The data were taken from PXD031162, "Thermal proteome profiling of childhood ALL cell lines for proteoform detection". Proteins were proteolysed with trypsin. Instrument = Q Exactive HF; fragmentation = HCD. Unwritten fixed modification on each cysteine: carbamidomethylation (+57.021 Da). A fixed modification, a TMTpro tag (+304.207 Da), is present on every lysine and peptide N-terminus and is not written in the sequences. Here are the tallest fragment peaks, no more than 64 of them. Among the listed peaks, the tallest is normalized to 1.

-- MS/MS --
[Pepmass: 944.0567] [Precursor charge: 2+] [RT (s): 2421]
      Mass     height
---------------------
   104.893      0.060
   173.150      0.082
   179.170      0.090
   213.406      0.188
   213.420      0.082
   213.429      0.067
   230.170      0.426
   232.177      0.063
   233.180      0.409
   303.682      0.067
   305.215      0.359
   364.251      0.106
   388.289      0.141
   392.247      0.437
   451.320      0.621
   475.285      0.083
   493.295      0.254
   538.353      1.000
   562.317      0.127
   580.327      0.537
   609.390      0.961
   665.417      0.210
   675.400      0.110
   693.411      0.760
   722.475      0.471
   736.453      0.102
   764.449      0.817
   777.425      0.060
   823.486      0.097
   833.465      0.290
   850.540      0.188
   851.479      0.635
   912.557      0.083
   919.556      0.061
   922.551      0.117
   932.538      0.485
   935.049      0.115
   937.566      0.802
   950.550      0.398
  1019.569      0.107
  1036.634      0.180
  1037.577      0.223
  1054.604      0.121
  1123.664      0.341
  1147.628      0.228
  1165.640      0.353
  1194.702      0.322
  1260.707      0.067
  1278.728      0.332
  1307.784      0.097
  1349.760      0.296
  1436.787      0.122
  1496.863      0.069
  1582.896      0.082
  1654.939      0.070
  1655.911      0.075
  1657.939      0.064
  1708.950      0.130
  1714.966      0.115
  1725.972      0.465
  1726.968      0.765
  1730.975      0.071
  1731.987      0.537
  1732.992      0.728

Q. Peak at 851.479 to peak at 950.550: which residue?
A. The gap equals 99.071 and corresponds to valine (V), which has a residue mass of 99.068.

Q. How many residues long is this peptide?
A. Length: 13 residues.

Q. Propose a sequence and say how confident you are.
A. STSLASVSQLASK (near certain)

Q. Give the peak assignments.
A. 305.215: whole tag; 364.251: a1; 392.247: b1; 451.320: y1; 475.285: b2-H2O; 493.295: b2; 538.353: y2; 562.317: b3-H2O; 580.327: b3; 609.390: y3; 665.417: a4; 675.400: b4-H2O; 693.411: b4; 722.475: y4; 736.453: a5; 764.449: b5; 823.486: a6; 833.465: b6-H2O; 850.540: y5; 851.479: b6; 919.556: y6-H2O; 922.551: a7; 932.538: b7-H2O; 935.049: precursor-H2O++; 937.566: y6; 950.550: b7; 1019.569: b8-H2O; 1036.634: y7; 1037.577: b8; 1123.664: y8; 1147.628: b9-H2O; 1165.640: b9; 1194.702: y9; 1260.707: b10-H2O; 1278.728: b10; 1307.784: y10; 1349.760: b11; 1436.787: b12

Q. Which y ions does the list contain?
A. y1, y2, y3, y4, y5, y6, y7, y8, y9 and y10.